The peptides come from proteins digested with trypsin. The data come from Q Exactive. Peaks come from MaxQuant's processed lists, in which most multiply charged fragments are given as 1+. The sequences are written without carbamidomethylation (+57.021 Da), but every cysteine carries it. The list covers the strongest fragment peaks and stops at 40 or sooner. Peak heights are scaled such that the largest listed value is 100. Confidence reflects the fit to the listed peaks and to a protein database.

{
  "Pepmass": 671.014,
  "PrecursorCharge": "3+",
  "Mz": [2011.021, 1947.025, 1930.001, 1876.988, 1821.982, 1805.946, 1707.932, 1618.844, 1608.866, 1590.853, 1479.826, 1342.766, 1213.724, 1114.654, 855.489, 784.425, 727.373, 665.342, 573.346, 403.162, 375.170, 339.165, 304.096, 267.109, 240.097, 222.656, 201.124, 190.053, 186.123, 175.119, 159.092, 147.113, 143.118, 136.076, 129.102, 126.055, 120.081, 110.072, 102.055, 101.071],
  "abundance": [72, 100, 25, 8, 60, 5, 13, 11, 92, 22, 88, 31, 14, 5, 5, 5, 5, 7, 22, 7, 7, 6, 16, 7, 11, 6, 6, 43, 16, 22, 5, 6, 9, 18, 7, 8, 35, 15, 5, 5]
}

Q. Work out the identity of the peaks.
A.
ion	m/z
imm. E	102.055
imm. H	110.072
y1	175.119
b1	190.053
internal SL	201.124
y3^2+	222.656
b2-CH4SO	240.097
internal EH	267.109
b2	304.096
b3-CH4SO	339.165
a3	375.170
b3	403.162
y4	573.346
p-NH3^3+	665.342
y6-NH3	784.425
y9	1114.654
y10	1213.724
y11	1342.766
y12	1479.826
y13-H2O	1590.853
y13	1608.866
y14	1707.932
y15	1821.982
p	2011.021

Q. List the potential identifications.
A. [Acetyl]-M[Oxidation]NVEHEVSLLIDEIRR
P(correct): 0.99